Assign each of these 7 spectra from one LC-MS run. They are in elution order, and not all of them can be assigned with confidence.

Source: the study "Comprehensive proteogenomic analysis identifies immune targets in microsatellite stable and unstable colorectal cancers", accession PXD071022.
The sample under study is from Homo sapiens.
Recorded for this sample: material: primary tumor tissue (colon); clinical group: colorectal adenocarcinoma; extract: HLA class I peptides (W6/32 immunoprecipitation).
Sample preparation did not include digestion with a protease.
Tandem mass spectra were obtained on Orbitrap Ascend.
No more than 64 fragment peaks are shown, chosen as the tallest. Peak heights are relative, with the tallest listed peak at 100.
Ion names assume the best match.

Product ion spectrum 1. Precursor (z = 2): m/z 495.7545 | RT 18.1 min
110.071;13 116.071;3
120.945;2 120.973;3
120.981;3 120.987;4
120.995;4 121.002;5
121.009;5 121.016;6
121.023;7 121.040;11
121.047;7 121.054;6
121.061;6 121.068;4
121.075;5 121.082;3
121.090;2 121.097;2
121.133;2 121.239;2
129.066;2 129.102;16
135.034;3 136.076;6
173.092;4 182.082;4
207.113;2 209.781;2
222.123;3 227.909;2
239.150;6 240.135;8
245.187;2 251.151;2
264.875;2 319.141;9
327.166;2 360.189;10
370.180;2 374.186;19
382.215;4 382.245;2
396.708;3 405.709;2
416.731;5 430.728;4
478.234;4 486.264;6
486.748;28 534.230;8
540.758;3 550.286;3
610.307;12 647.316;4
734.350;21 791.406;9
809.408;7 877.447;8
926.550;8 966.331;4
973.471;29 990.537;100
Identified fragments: 486.748 = p-H2O^2+; 734.350 = y6; 110.071 = imm(H); 319.141 = y2; 534.230 = y4; 240.135 = b2-NH3; 239.150 = b2-H2O; 136.076 = imm(Y); 182.082 = y1; 647.316 = y5; 396.708 = b7-NH3^2+; 327.166 = b3-NH3
Best candidate: QKSISQHY
Confidence: 95%
Theoretical neutral mass: 989.4930 Da; Intensity explained: 23%; Organism: Homo sapiens; Residues whose order the peaks leave open: Q1-K2, S5-Q6

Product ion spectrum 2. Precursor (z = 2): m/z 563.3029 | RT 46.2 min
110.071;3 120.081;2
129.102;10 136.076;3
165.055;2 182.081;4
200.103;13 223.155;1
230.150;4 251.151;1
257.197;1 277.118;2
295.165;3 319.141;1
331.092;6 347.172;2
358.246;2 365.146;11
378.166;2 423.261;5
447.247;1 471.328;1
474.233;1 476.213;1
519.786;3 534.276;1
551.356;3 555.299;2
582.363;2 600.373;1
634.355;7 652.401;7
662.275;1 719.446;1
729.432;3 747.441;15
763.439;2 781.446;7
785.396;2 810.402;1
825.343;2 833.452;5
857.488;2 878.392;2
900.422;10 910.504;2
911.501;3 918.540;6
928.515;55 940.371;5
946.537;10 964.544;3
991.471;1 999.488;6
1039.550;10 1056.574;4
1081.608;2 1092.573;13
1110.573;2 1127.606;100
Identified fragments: no assignments
Best candidate: not identified

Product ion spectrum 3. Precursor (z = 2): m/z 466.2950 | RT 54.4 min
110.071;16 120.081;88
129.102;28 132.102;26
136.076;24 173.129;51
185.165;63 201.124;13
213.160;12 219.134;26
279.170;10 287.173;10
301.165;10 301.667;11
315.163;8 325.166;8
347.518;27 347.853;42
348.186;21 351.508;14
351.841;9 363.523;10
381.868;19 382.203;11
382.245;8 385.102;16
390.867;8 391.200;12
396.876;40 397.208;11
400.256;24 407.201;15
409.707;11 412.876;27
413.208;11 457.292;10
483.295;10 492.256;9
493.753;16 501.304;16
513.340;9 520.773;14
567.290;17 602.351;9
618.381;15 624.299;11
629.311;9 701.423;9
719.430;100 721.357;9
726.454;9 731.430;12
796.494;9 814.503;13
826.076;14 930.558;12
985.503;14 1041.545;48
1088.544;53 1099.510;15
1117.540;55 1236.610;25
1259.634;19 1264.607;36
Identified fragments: 719.430 = y7; 185.165 = a2; 219.134 = y2; 400.256 = internal LTGK; 618.381 = y6; 201.124 = y2-H2O; 814.503 = b8; 213.160 = b2; 287.173 = internal TGK; 457.292 = p-H2O^2+; 701.423 = y7-H2O; 796.494 = b8-H2O
Best candidate: VLTGKLTTV
Confidence: 85%
Theoretical neutral mass: 930.5750 Da; Intensity explained: 23%; Organism: Homo sapiens; Residues whose order the peaks leave open: V1-L2, G4-T7

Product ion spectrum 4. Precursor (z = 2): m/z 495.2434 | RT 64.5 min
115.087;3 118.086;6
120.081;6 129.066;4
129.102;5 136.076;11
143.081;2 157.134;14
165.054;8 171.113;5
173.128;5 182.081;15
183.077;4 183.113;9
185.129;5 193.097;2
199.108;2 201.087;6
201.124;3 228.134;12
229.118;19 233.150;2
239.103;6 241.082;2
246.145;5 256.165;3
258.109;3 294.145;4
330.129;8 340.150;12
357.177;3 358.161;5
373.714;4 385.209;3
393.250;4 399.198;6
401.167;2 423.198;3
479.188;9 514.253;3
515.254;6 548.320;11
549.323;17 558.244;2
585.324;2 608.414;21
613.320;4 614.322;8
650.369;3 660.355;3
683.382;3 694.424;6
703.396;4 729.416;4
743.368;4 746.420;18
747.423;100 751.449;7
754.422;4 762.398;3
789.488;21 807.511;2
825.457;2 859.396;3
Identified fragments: 229.118 = y2-H2O; 614.322 = b7; 118.086 = y1; 358.161 = y3-H2O; 171.113 = b2; 743.368 = b8; 357.177 = b4
Best candidate: AVADSGIEEV
Confidence: 85%
Runners-up: ALAEEQTEV - 5%
Another sequence also explains some of the peaks.
Theoretical neutral mass: 988.4713 Da; Intensity explained: 10%; Organism: Homo sapiens; Residues whose order the peaks leave open: A1-V2, A3-D4, S5-I7

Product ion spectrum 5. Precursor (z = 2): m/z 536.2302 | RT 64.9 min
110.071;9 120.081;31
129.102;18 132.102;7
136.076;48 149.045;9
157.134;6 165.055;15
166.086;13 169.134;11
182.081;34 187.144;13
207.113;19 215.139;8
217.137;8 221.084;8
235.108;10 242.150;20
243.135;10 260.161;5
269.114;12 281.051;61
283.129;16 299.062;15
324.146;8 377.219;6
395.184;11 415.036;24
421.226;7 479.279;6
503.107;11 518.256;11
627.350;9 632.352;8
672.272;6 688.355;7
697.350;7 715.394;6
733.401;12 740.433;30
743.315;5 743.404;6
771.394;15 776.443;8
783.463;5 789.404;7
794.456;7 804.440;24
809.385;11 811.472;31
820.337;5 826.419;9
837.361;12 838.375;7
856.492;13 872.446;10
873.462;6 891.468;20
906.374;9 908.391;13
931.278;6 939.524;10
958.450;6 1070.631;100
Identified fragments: no assignments
Best candidate: no peptide assigned

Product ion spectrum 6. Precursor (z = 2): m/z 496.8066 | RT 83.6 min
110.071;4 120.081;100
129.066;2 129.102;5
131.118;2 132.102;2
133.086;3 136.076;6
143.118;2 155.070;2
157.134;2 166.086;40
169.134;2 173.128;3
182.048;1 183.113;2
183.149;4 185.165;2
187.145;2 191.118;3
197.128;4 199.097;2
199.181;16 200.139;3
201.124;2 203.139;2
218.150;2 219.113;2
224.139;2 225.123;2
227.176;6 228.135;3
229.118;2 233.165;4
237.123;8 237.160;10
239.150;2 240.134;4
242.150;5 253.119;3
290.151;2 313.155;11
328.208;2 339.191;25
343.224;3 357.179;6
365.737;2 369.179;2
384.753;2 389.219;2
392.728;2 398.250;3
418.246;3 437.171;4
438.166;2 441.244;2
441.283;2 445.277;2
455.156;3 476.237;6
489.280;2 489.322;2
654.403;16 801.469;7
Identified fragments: no assignments
Best candidate: no peptide assigned

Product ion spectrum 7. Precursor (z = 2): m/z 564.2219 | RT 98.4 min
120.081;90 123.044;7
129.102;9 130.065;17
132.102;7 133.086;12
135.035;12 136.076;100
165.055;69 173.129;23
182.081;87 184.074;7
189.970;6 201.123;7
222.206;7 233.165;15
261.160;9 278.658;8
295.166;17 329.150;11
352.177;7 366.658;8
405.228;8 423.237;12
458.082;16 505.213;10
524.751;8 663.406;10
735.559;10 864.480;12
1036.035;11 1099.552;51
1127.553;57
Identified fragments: no assignments
Best candidate: unknown